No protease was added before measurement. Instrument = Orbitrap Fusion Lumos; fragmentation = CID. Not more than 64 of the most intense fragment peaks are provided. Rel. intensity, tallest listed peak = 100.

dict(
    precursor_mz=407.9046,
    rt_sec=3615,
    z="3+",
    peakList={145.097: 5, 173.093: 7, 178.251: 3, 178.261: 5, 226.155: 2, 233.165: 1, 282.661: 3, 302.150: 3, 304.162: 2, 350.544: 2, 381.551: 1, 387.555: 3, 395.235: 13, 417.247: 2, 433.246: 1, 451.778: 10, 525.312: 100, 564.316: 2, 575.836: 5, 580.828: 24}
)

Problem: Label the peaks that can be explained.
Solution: y8++ (525.312), y6++ (395.235), y7++ (451.778), b2 (173.093), y9++ (575.836), a2 (145.097), b3-H2O (302.150), y4++ (282.661), y4 (564.316), y8+++ (350.544), y2 (304.162), y3 (417.247), internal-PK (226.155), b4 (433.246)

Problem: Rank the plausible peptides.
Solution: ATFLPKFLER, 99%